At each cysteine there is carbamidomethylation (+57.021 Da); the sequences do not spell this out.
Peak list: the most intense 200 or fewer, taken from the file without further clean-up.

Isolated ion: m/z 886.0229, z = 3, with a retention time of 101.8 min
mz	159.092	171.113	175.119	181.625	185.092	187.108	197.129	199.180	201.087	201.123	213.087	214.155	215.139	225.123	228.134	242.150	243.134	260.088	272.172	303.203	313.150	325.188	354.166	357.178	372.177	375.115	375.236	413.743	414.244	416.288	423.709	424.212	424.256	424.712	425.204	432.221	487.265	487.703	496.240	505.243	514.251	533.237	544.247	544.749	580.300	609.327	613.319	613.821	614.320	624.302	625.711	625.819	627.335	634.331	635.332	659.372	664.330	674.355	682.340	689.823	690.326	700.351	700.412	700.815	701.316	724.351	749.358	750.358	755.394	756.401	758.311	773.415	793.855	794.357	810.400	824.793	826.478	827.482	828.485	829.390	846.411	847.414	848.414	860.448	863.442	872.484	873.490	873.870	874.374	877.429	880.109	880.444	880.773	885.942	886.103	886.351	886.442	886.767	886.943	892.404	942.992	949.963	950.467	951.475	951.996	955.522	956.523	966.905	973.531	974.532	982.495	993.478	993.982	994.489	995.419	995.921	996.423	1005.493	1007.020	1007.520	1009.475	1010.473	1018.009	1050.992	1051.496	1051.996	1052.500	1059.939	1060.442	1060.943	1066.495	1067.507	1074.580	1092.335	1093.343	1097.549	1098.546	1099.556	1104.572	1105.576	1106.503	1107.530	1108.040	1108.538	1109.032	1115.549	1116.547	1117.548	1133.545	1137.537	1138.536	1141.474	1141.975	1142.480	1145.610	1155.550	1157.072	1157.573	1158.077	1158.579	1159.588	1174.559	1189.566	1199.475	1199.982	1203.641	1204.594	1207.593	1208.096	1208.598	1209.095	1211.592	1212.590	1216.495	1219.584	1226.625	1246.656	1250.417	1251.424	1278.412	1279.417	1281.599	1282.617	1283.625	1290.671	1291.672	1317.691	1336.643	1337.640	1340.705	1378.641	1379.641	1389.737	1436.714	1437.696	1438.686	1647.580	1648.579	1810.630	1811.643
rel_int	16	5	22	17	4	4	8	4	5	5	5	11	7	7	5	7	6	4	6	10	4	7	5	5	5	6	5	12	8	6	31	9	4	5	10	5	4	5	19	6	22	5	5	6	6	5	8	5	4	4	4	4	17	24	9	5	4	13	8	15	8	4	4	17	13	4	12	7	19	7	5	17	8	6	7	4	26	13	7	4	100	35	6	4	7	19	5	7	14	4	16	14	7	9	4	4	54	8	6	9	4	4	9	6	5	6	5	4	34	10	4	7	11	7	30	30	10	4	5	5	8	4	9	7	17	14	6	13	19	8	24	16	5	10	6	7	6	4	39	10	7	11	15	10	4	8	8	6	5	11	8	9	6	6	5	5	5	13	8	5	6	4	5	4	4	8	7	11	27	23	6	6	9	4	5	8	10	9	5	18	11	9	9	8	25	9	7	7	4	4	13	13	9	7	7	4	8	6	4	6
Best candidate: no reliable match

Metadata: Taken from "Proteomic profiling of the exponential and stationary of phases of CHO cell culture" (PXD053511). The sample material stems from Cricetulus griseus. Recorded for this sample: strain: CHO-K1GS (non-antibody producing); material: cell pellet; medium: CD FortiCHO with 4 mM L-glutamine; treatment: cycloheximide before harvest; dose: 100 µg/ml for 5 min; time: 96 h (exponential phase). The digest was prepared with trypsin. The fragmentation method was HCD, and the measurements were made on Orbitrap Eclipse.